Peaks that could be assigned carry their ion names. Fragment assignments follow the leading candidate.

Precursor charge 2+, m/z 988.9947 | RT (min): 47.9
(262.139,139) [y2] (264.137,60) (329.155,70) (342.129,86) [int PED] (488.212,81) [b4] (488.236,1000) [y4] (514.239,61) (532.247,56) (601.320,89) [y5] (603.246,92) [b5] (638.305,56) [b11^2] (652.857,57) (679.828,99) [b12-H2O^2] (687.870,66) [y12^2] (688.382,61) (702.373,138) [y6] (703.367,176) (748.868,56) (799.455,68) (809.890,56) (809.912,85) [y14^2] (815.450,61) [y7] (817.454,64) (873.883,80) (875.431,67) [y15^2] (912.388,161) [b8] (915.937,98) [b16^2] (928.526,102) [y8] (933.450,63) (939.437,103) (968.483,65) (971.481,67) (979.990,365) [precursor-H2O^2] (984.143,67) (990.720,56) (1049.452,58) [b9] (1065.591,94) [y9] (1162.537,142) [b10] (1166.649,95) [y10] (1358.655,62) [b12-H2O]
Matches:
1) INMEDAHTHLLTLPEDK - confident, 99%
Mods: none | Mass error: +3.8 ppm | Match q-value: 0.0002 | Protein match: protein-serine/threonine phosphatase (BJG266_LOCUS3635, A0A815TGU8) | Location: 34-50 | Observed mass: 1975.975 Da

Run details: The sample is from Adineta vaga. Enzymatic digestion was performed using trypsin. Spectra from timsTOF Pro.